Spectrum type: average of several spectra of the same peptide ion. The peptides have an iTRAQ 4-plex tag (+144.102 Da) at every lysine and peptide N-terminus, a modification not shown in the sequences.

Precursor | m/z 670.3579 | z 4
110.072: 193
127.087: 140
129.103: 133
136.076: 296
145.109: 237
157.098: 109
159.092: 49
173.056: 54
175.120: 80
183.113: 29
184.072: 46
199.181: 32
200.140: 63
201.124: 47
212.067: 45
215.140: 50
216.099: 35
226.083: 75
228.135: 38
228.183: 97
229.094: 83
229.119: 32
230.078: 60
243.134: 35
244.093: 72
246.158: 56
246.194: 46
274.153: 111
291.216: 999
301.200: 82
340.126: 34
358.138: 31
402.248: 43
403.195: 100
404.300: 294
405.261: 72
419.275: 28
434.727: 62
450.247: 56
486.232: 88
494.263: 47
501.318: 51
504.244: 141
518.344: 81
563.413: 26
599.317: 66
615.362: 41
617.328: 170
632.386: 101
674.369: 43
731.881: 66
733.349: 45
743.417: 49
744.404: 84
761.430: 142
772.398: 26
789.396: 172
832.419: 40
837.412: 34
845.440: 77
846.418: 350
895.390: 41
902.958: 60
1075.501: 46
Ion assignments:
| m/z | ion |
|---|---|
| 291.216 | y1 |
| 404.300 | y2 |
| 518.344 | y3 |
| 632.386 | y4 |
| 761.430 | y5 |
| 274.153 | b1 |
| 403.195 | b2 |
| 504.244 | b3 |
| 617.328 | b4 |
| 845.440 | b6 |
| 674.369 | b9^2 |
| 731.881 | b10^2 |
| 789.396 | b11^2 |
| 846.418 | b12^2 |
| 902.958 | b13^2 |
| 501.318 | y3-17 |
| 615.362 | y4-17 |
| 743.417 | y5-18 |
| 744.404 | y5-17 |
| 486.232 | b3-18 |
| 599.317 | b4-18 |
| 837.412 | b12-18^2 |
| 246.158 | a1 |
| 200.140 | int NL-28 |
| 201.124 | int ID-28 |
| 215.140 | int TL |
| 216.099 | int EN-28 |
| 226.083 | int EN-18 |
| 228.135 | int NL |
| 229.094 | int NN |
| 229.119 | int ID |
| 230.078 | int DN |
| 243.134 | int IE |
| 244.093 | int EN |
| 340.126 | int ENN-18 |
| 358.138 | int ENN |
| 402.248 | int KE |
| 145.109 | cleaved tag |
Putative peptide: EETLIDTKEDDNLIENNIK
Reliability: 0.99
Mods: only the fixed ones | Monoisotopic mass: 2677.4023 Da | Order not fixed by the main ion series: I5-D6, T7-E9

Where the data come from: Sample origin: Plasmodium falciparum. Method used for fragmentation: HCD.